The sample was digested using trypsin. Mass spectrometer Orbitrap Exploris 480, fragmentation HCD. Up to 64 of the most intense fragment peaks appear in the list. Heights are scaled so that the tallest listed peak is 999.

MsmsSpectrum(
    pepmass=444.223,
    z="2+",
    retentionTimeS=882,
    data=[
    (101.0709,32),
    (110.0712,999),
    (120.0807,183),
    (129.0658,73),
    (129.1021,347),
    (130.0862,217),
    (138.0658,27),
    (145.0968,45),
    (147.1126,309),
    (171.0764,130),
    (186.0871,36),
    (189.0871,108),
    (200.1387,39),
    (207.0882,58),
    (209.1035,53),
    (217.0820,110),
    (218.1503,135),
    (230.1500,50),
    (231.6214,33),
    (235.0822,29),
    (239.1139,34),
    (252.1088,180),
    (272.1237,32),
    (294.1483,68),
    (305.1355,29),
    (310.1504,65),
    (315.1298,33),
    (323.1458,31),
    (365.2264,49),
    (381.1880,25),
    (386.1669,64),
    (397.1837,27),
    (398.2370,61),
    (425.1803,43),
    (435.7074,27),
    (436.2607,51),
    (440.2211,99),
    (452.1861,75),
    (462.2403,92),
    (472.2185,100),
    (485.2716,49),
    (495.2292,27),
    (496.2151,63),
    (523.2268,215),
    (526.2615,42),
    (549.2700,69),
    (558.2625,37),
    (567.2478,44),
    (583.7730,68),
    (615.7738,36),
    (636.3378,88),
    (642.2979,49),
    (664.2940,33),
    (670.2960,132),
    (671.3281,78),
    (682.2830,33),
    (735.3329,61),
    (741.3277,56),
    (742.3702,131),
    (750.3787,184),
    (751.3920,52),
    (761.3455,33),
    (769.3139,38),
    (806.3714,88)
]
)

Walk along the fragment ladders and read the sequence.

The precursor ion (m/z 444.223, charge 2+) has a neutral mass of 886.431 Da.

y ladder from the C-terminus, baseline water + proton = 19.018:
y1 147.1126: +128.0948 = K
y2 218.1503: +71.0377 = A
y4 436.2607: +218.1104 = possibly A + F
y6 636.3378: +200.0771 = possibly A + E
y7 750.3787: +114.0409 = N
Remainder from the last y ion to MH+: 137.06 = H

b series, N-terminal residue first, counted from a proton (1.007):
b2 252.1088: +251.1015 = possibly H + N
b3 323.1458: +71.0370 = A
b4 452.1861: +129.0403 = E
b5 523.2268: +71.0407 = A
b6 670.2960: +147.0692 = F
b7 741.3277: +71.0317 = A
Remainder from the last b ion to MH+ minus water: 128.10 = K

Peptide matched to the spectrum: HNAEAFAK, computed mass 886.430 Da.

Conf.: confident, 99%
Peaks accounted for: y1 147.1126 | y2 218.1503 | y4 436.2607 | y6 636.3378 | y7 750.3787 | b2 252.1088 | b3 323.1458 | b4 452.1861 | b5 523.2268 | b6 670.2960 | b7 741.3277 | y1-H2O 129.1021 | y1-NH3 130.0862 | y2-H2O 200.1387 | b2-NH3 235.0822 | b3-H2O 305.1355 | a5 495.2292 | a6 642.2979 | precursor-NH3 2+ 435.7074 | internal NA 186.0871 | internal AEA 272.1237 | internal NAE 315.1298 | internal NAEA 386.1669 | imm H 110.0712 | imm F 120.0807